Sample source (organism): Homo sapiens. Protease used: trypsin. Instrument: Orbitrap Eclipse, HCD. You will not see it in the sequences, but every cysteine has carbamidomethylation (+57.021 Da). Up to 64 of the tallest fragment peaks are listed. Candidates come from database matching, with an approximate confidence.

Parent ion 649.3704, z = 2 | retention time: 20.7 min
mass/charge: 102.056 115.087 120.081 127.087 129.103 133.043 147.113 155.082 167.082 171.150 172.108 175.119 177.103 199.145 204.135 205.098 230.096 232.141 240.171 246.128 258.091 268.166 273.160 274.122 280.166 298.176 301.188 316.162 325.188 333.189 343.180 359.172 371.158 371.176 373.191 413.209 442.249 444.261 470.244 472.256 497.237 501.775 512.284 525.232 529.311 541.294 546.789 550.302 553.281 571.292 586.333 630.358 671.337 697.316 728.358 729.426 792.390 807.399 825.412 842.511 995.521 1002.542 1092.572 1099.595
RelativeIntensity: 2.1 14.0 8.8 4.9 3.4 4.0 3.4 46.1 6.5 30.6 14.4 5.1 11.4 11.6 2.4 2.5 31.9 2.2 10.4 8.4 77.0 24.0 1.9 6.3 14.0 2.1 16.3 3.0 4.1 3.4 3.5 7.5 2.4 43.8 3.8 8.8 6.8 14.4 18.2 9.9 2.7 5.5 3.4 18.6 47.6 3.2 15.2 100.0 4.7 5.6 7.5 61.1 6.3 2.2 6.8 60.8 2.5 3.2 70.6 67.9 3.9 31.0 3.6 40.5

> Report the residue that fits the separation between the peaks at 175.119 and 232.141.
The gap comes to 57.022. The residue that fits is glycine (G), residue mass 57.021.

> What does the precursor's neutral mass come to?
M = (m/z − 1.00728) × 2 = 1296.726 Da.

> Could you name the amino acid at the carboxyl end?
Arginine (R).

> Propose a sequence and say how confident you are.
1) VVPCLVTPVTGR (99%)

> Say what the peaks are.
175.119	y1 +R
232.141	y2 +G
333.189	y3 +T
529.311	y5 +PV
630.358	y6 +T
729.426	y7 +V
842.511	y8 +L
1002.542	y9 +C
501.775	y9++
1099.595	y10 +P
550.302	y10++
199.145	b2 +VV
316.162	y3-NH3
512.284	y5-NH3
541.294	y10-H2O++
171.150	a2
230.096	int PC-CO
246.128	int CL-CO
258.091	int PC
274.122	int CL
280.166	int VTP-H2O
298.176	int VTP
371.176	int PCL
373.191	int CLV
470.244	int VPCL
571.292	int PCLVT
133.043	Imm-C(cam)
Likely also present: GFPGLPGPSGEPGK, charge 2, m/z 648.83; its peaks: y1 147.113, y2 204.135, b2 205.098, y3 301.188, b4 359.172, b5 472.256, y7 671.337, y8 728.358, y9 825.412, y11 995.521, y12 1092.572